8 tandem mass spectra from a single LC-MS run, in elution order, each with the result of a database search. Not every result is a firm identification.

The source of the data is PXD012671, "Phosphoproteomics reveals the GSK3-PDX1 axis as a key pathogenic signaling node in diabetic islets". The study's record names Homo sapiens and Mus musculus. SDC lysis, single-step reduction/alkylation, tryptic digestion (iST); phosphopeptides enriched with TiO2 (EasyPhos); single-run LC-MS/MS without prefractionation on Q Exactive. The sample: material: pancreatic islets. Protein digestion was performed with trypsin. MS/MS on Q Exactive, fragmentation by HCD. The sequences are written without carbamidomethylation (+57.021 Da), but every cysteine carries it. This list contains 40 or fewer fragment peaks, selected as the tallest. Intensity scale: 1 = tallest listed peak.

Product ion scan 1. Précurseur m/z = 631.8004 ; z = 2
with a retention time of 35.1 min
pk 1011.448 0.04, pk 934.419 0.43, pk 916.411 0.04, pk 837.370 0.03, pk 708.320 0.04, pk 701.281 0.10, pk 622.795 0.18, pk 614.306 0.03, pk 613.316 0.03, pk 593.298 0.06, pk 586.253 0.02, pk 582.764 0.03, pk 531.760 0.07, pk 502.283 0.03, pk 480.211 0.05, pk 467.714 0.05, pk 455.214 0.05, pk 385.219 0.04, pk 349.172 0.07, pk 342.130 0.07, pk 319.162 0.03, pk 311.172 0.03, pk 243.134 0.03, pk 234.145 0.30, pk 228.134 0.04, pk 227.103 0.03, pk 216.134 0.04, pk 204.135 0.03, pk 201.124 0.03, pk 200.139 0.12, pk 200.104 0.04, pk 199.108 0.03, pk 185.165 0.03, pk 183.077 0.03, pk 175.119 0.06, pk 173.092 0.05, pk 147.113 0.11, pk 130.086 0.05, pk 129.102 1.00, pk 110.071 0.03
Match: EAKPEDLMDSK, probability 95% / EAKPDELMDSK, probability 5%
The evidence is split between these peptides.
Molecular formula: C52H87N13O21S | Calculated mass: 1261.5860 Da | Explained intensity: 86% | Bond coverage: 9 of 10 | Residues whose order the peaks leave open: E1-A2
Identified fragments, taking the likeliest candidate:
mz,ion
129.102,y1-18
934.419,y8
234.145,y2
622.795,precursor-18^2+
200.139,int(AK)
147.113,y1
701.281,int(PEDLMD)
342.130,int(PED)
349.172,y3
531.760,y9^2+
593.298,y5
130.086,y1-17
480.211,y4
455.214,int(PEDL)
467.714,y8^2+
173.092,a2
216.134,y2-18
1011.448,b9-18
916.411,y8-18
708.320,y6
183.077,b2-18
227.103,int(PE)
311.172,b3-18
199.108,int(PE-28)
837.370,y7
586.253,int(PEDLM)

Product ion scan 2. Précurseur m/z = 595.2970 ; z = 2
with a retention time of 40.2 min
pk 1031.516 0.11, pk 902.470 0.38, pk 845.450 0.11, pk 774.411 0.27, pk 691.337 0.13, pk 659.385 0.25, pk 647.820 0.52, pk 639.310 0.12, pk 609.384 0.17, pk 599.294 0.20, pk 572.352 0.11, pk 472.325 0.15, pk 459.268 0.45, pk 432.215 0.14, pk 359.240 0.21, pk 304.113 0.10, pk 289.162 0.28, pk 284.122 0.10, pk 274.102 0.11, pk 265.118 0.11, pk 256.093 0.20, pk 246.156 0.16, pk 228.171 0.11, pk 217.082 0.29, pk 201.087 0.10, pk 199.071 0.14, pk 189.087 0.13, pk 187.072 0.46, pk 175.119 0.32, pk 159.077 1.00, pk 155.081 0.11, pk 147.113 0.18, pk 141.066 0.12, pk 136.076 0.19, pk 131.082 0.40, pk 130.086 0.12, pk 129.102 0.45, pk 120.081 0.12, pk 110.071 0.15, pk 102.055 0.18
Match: no confident match

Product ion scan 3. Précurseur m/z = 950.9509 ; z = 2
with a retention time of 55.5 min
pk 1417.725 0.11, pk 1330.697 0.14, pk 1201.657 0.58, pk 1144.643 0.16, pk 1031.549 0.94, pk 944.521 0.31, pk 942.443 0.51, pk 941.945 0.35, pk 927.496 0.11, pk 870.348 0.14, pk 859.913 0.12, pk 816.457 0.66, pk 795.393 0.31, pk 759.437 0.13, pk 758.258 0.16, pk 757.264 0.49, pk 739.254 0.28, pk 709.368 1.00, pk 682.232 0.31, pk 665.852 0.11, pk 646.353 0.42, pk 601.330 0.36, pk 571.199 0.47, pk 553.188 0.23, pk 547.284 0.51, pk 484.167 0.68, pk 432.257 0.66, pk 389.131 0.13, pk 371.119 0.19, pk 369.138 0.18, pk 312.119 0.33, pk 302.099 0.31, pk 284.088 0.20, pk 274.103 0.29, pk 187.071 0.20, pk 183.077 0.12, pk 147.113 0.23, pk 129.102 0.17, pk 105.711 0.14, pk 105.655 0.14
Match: unknown

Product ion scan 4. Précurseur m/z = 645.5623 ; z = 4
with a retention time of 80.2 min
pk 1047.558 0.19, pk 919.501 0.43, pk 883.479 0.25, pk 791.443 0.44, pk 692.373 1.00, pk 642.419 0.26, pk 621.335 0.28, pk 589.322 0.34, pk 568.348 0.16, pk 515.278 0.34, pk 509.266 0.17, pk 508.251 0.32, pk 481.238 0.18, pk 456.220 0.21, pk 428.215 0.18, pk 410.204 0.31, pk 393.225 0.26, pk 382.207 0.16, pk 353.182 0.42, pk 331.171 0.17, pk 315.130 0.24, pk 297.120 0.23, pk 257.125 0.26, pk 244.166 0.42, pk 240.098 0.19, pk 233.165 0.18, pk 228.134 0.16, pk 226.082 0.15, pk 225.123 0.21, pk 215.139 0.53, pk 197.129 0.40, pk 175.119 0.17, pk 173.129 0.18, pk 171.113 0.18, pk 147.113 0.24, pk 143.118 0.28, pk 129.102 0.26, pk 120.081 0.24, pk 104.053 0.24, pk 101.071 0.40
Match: none found

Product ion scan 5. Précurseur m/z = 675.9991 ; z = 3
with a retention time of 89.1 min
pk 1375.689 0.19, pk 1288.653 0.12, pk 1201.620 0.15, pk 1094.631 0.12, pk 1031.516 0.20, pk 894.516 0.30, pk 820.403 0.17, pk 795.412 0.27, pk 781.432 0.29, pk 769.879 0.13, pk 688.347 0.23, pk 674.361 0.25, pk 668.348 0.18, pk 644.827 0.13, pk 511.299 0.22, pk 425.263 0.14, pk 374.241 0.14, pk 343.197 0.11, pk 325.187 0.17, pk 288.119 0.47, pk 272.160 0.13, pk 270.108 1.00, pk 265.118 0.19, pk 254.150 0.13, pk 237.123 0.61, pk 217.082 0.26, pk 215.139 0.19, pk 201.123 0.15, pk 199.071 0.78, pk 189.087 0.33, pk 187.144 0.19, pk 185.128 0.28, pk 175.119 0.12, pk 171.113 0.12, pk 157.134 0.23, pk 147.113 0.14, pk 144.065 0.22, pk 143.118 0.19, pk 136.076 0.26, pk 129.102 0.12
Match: not identified
Seems to contain ions of: ALASILLQDHIR, 2+, precursor 675.40. Ions: y1 175.119, b2 185.128, b4 343.197, y3 425.263, y5 668.348, y6 781.432, y7 894.516, y9 1094.631

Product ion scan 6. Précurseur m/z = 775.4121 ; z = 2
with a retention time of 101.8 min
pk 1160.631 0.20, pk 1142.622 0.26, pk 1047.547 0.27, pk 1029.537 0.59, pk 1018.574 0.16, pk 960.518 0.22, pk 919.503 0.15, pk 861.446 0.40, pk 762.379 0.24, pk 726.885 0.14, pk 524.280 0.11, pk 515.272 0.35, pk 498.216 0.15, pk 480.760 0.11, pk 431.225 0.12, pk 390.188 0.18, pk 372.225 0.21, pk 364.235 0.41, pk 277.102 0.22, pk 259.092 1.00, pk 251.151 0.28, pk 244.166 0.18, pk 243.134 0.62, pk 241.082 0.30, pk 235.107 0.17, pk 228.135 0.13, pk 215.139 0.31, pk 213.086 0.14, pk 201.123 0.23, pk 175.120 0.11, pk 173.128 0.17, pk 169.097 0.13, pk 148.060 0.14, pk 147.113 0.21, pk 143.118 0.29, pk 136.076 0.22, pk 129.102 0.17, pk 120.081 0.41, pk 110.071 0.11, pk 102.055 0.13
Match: no peptide assigned

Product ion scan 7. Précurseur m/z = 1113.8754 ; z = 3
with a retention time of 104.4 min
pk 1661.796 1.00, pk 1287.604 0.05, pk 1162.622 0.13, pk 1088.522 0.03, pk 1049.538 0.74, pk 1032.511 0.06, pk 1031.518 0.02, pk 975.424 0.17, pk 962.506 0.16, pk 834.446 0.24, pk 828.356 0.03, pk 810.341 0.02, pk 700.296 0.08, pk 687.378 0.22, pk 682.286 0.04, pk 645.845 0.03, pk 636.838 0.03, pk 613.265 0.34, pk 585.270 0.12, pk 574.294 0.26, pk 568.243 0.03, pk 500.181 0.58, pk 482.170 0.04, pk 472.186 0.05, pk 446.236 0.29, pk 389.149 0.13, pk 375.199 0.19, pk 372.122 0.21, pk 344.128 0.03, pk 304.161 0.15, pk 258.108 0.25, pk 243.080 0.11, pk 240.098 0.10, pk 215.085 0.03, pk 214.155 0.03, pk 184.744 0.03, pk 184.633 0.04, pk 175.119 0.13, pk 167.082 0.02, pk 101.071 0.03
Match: unknown

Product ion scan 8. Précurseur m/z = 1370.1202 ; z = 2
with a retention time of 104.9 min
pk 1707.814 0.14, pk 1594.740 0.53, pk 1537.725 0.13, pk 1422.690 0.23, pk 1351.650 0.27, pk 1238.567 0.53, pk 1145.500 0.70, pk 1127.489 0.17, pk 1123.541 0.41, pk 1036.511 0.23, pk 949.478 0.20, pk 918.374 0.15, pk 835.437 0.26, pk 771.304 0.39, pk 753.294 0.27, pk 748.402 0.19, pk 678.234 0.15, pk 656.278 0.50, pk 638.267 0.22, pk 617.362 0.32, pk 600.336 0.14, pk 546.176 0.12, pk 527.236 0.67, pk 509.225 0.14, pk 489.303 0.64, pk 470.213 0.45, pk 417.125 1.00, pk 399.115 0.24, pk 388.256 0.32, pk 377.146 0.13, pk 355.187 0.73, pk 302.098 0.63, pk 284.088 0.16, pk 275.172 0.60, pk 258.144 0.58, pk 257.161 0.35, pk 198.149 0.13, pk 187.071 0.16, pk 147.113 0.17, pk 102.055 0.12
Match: no confident match